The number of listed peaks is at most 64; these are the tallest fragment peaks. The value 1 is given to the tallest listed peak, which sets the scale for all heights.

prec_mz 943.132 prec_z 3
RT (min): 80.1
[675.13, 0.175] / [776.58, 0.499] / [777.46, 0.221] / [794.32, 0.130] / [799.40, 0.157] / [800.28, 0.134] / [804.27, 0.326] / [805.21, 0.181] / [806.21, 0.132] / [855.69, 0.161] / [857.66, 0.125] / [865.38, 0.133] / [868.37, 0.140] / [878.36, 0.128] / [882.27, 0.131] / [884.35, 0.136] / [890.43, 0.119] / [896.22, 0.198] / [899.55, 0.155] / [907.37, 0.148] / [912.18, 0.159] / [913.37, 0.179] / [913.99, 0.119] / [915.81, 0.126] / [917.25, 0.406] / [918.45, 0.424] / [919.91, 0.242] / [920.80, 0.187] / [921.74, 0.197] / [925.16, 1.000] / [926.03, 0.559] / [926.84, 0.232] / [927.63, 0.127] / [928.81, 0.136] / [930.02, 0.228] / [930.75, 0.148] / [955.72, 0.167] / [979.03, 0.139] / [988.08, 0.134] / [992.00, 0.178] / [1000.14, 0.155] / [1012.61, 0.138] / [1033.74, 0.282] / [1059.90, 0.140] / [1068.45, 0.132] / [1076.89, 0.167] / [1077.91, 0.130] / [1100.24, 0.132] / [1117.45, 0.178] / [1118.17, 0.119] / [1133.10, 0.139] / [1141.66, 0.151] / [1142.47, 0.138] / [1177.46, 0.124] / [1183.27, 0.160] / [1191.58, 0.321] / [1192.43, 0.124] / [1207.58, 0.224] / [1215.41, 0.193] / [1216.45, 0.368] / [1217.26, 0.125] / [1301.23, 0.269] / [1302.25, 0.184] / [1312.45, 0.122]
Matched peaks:
ion	m/z
y6	675.13
y7 +E	804.27
y8 +L	917.25
y10 +EA	1117.45
y11 +V	1216.45
y15(2+)	865.38
y16(2+) +T	915.81
y18(2+) +AP	1000.14
y24(2+)	1301.23
b19(2+)	1012.61
b20(2+) +E	1076.89
b21(2+) +E	1141.66
b22(2+) +V	1191.58
b9-18	882.27
b24(2+) or y12-17	1312.45
y7 13C	805.21
y11 13C	1217.26
Candidate sequences:
* LLGIDDSDAPTREDLVEALEEVNEGK | high
Mods: none; Elemental formula: C119H195N31O48; Calculated monoisotopic mass: 2826.3771 Da; Bond coverage: 11 of 25; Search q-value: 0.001; Neutral mass: 2826.374 Da; Residues whose order the peaks leave open: G3-D8, A9-P10, R12-L15, E17-A18, N23-K26

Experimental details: Proteins were proteolysed with trypsin. The method of fragmentation was CID. Fragments were measured at unit resolution, so match them within 0.5 m/z.